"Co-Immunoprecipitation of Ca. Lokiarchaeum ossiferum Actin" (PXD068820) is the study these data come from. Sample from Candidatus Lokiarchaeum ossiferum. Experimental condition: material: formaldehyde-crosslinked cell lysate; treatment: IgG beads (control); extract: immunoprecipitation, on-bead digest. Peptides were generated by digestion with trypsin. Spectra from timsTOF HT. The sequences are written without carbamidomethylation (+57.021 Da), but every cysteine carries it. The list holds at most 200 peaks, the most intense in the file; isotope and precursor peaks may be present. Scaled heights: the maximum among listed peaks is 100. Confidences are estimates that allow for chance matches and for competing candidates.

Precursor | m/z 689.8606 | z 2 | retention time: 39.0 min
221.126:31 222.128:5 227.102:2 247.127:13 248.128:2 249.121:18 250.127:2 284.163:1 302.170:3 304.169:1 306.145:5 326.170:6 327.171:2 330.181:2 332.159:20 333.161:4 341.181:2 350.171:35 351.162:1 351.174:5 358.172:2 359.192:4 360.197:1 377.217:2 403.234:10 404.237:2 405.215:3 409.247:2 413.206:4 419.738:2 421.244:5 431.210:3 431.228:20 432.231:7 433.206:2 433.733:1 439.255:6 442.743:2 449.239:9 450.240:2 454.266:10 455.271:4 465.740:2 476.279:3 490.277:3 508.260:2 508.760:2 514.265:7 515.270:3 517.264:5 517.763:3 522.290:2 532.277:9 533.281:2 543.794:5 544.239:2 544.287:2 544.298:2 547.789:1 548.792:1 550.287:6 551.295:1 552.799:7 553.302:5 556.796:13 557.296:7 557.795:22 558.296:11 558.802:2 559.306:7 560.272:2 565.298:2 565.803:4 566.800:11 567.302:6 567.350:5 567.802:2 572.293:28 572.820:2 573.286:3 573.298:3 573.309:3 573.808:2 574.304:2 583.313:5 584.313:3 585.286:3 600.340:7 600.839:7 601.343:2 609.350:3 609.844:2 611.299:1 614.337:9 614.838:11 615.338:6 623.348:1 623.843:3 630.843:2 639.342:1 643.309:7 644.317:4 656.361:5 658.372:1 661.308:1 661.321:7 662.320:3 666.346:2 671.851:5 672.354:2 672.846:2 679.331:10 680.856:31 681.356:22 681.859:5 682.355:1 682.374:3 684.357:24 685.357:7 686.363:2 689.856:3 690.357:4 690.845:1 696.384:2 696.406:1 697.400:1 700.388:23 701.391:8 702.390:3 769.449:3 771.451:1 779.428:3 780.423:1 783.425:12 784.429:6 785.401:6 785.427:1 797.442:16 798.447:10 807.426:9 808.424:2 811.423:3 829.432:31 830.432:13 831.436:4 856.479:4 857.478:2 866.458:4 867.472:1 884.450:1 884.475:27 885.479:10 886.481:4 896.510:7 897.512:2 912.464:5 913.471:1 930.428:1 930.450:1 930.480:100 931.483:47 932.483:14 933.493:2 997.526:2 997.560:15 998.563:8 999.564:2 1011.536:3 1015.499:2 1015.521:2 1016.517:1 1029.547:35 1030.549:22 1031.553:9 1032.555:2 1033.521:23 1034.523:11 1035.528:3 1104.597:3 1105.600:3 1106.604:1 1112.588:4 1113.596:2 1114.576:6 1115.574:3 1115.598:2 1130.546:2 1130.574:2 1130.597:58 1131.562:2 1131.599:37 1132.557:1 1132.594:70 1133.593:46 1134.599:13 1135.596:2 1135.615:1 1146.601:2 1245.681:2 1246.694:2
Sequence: TFTVTEKPEVID (confidence 99%)
Modified residues: none
Elemental formula: C62H99N13O22
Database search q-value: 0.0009
Protein match: Immunoglobulin G-binding protein G (spg, P06654)
Residues: 277-288
Organism: Streptococcus sp.
Stretches of unproven order: P8-E9
Assignments:
a2 221.126
a2 isotope 222.128
PE internal 227.102
y2 247.127
y2 isotope 248.128
b2 249.121
b2 isotope 250.127
TVT-H2O internal 284.163
TVT internal 302.170
PEV internal 326.170
PEV internal isotope 327.171
b3-H2O 332.159
b3-H2O isotope 333.161
TEK-H2O internal 341.181
b3 350.171
b3 isotope 351.174
TEK internal 359.192
TEK internal isotope 360.197
a4 421.244
b4-H2O 431.228
b4-H2O isotope 432.231
PEVI internal 439.255
b4 449.239
b4 isotope 450.240
KPEV internal 454.266
KPEV internal isotope 455.271
y8 2+ 465.740
b9-H2O 2+ 508.260
b9-H2O 2+ isotope 508.760
b9 2+ 517.264
b9 2+ isotope 517.763
a5 522.290
b5-H2O 532.277
b5-H2O isotope 533.281
b5 550.287
b5 isotope 551.295
y10-H2O 2+ 556.796
y10-H2O 2+ isotope 557.296
b10-H2O 2+ 557.795
b10-H2O 2+ isotope 558.296
b10-H2O 2+ 2nd isotope 558.802
y10 2+ 565.803
b10 2+ 566.800
b10 2+ isotope 567.302
b10 2+ 2nd isotope 567.802
y5 572.293
y5 isotope 573.298
y5 2nd isotope 574.304
b11-H2O 2+ 614.337
b11-H2O 2+ isotope 614.838
b11-H2O 2+ 2nd isotope 615.338
y11 2+ 639.342
b6-H2O 661.321
b6-H2O isotope 662.320
b6 679.331
prec-H2O 2+ 680.856
prec-H2O 2+ isotope 681.356
prec-H2O 2+ 2nd isotope 681.859
prec-H2O 2+ 3rd isotope 682.355
y6-H2O 682.374
prec 2+ 689.856
prec 2+ isotope 690.357
y6 700.388
y6 isotope 701.391
y6 2nd isotope 702.390
a7 779.428
b7 807.426
b7 isotope 808.424
y7-H2O 811.423
y7 829.432
y7 isotope 830.432
y7 2nd isotope 831.436
y8-H2O 912.464
y8-H2O isotope 913.471
y8 930.480
y8 isotope 931.483
y8 2nd isotope 932.483
y8 3rd isotope 933.493
y9-H2O 1011.536
y9 1029.547
y9 isotope 1030.549
y9 2nd isotope 1031.553
y9 3rd isotope 1032.555
b9 1033.521
b9 isotope 1034.523
b9 2nd isotope 1035.528
a10 1104.597
a10 isotope 1105.600
a10 2nd isotope 1106.604
y10-H2O 1112.588
y10-H2O isotope 1113.596
b10-H2O 1114.576
b10-H2O isotope 1115.574
y10 1130.597
y10 isotope 1131.599
b10 1132.594
b10 isotope 1133.593
b10 2nd isotope 1134.599
b10 3rd isotope 1135.596
b11 1245.681
b11 isotope 1246.694